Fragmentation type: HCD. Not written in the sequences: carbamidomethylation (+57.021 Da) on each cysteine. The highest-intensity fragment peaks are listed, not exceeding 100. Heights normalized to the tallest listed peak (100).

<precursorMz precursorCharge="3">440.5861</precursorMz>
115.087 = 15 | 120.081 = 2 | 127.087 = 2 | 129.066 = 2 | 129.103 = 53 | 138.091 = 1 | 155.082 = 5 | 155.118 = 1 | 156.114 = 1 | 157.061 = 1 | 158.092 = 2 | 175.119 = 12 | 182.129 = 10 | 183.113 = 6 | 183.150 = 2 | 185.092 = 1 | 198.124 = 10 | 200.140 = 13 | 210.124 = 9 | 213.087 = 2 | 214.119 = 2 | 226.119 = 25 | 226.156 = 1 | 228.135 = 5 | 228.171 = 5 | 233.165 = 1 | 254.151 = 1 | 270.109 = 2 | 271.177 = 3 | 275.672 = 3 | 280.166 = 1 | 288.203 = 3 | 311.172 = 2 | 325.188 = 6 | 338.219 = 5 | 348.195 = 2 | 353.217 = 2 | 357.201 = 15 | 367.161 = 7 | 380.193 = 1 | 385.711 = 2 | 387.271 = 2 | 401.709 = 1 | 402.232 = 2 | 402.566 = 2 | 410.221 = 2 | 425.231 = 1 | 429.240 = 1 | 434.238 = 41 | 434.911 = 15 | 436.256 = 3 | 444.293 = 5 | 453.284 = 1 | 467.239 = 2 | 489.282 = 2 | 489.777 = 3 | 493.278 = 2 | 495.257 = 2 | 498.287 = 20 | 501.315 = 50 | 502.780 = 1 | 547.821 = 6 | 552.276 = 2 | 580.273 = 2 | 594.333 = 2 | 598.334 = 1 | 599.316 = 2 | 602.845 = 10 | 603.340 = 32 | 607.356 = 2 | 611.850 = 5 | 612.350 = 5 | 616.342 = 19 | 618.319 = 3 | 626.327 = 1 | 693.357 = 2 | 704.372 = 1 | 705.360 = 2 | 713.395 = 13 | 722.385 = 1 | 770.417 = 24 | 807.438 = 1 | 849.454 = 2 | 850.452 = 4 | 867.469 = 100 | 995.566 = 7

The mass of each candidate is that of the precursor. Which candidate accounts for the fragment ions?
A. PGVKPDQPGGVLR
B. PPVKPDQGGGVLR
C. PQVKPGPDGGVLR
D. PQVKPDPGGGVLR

C, PQVKPGPDGGVLR.

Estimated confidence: confident, 99%
Peaks accounted for: 175.119 y1+ +R | 288.203 y2+ +L | 387.271 y3+ +V | 444.293 y4+ +G | 501.315 y5+ +G | 616.342 y6+ +D | 713.395 y7+ +P | 357.201 y7++ | 770.417 y8+ +G | 385.711 y8++ | 867.469 y9+ +P | 434.238 y9++ | 995.566 y10+ +K | 498.287 y10++ | 547.821 y11++ +V | 611.850 y12++ +Q | 226.119 b2+ +PQ | 325.188 b3+ +V | 453.284 b4+ +K | 275.672 b5++ +P | 607.356 b6+ +G | 410.221 b8++ +PD | 467.239 b10++ +GG | 158.092 y1-NH3+ | 271.177 y2-NH3+ | 598.334 y6-H2O+ | 599.316 y6-NH3+ | 348.195 y7-H2O++ | 849.454 y9-H2O+ | 425.231 y9-H2O++ | 489.282 y10-H2O++ | 489.777 y10-NH3++ | 602.845 y12-H2O++ | 603.340 y12-NH3++ | 436.256 b4-NH3+ | 401.709 b8-NH3++ | 198.124 a2+ | 434.911 prec-NH3+++ | 127.087 PG-CO internal | 155.082 PG internal | 185.092 PD-CO internal | 200.140 QV-CO internal | 213.087 PD internal | 214.119 GGV internal | 226.156 KP internal | 228.135 QV internal | 228.171 VK internal | 270.109 GPD internal | 367.161 PGPD internal | 612.350 y12++ isotope